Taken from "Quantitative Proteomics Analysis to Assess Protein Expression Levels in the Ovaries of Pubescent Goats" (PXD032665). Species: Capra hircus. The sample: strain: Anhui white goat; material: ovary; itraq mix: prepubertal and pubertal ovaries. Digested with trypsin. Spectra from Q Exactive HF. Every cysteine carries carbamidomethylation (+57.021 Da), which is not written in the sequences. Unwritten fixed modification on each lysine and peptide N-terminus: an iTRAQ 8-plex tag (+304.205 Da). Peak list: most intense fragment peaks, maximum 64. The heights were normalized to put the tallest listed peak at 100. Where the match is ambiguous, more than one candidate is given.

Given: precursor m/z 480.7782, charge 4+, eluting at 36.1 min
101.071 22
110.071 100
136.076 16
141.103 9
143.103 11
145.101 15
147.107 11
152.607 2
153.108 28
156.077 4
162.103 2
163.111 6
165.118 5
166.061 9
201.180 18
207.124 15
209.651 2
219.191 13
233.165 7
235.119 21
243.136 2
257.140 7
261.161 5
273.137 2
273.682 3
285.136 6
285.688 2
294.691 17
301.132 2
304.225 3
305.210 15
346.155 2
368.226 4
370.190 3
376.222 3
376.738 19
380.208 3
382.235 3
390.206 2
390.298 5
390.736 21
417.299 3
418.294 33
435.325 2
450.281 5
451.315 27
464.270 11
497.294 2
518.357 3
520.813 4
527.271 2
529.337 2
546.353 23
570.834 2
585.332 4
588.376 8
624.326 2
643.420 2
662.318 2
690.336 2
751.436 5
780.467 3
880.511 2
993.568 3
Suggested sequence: IQPHFLEYHK
Match confidence: near certain
Modified residues: only the fixed ones
Calculated monoisotopic mass: 1919.0879 Da
Explained intensity: 65%
Bond coverage: 8 of 9
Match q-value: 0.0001
Taxon: Capra hircus
Identified fragments:
- 110.071: imm(H)
- 418.294: b1
- 451.315: y1
- 546.353: b2
- 101.071: imm(Q)
- 390.736: b4 2+
- 235.119: int PH
- 294.691: y2 2+
- 136.076: imm(Y)
- 305.210: whole tag
- 207.124: int PH-CO
- 464.270: b5 2+
- 588.376: y2
- 233.165: int FL-CO
- 257.140: int HF-CO
- 285.136: int HF
- 261.161: int FL
- 390.298: a1
- 751.436: y3
- 585.332: b7 2+
- 520.813: b6 2+
- 780.467: b4
- 518.357: a2
- 376.222: y3 2+
- 993.568: y5
- 529.337: b2-NH3
- 497.294: y5 2+